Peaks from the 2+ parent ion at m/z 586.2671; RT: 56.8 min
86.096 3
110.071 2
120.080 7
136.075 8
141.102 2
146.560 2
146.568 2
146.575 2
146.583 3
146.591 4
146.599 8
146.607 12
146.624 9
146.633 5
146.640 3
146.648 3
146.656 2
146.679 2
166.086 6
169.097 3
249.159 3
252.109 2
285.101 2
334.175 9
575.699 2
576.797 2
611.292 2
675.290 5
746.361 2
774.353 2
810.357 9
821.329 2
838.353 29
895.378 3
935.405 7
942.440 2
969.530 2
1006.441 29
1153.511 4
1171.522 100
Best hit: YLM(+15.99)HNYPAF
Est. probability: 99%
Modifications: oxidation on M3 | Calculated mass: 1170.5168 Da | Mass error: +2.4 ppm | Cleavages seen: 5 of 8 | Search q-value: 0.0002 | From protein: Retrotransposon-derived protein PEG10 (PEG10, Q86TG7) | Observed mass: 1170.520 Da | Order taken from the database: Y1-L2, M3-N5
Marked peaks:
86.096 3 L/I immonium
110.071 2 H immonium
120.080 7 F immonium
136.075 8 Y immonium
141.102 2 unassigned
146.560 2 unassigned
146.568 2 unassigned
146.575 2 unassigned
146.583 3 unassigned
146.591 4 unassigned
146.599 8 unassigned
146.607 12 unassigned
146.624 9 unassigned
146.633 5 unassigned
146.640 3 unassigned
146.648 3 unassigned
146.656 2 unassigned
146.679 2 unassigned
166.086 6 y1
169.097 3 unassigned
249.159 3 a2
252.109 2 unassigned
285.101 2 unassigned
334.175 9 y3
575.699 2 unassigned
576.797 2 unassigned
611.292 2 b5-CH4SO
675.290 5 b5
746.361 2 unassigned
774.353 2 b6-CH4SO
810.357 9 a6
821.329 2 b6-NH3
838.353 29 b6
895.378 3 y7
935.405 7 b7
942.440 2 b8-CH4SO
969.530 2 unassigned
1006.441 29 b8
1153.511 4 unassigned
1171.522 100 parent

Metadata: Sample source (organism): Homo sapiens. Experimental condition: run type: fraction series; strain: SK-N-MC expressing HLA-A*02:01; material: cells; health: Ewing sarcoma; treatment: untreated; extract: HLA class I peptides (bb7.2 immunoprecipitation); fraction: 4. These are peptides measured without any protease digest. The measurements were made on Orbitrap Fusion.